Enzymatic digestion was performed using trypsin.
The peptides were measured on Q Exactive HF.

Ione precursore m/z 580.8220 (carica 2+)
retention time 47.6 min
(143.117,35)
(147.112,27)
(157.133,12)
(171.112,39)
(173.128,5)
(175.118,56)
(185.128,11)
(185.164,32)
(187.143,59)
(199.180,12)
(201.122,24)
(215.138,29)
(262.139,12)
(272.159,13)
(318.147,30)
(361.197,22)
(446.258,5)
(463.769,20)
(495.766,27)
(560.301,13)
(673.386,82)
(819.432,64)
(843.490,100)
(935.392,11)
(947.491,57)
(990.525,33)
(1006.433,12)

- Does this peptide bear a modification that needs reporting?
  Yes, oxidation on M3.

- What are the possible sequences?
  VAM[Oxidation]GILNALDK
Certainty: 99%
Alternatives: nothing close

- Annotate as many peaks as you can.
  {"a(2)": 143.117, "y(1)": 147.112, "internal AL-28": 157.133, "b(2)": 171.112, "internal AL": 185.128, "y(2)": 262.139, "b(3)": 318.147, "y(4)": 446.258, "y(9)-64^2+": 463.769, "y(9)^2+": 495.766, "y(5)": 560.301, "y(6)": 673.386, "y(8)": 843.490, "y(9)": 990.525}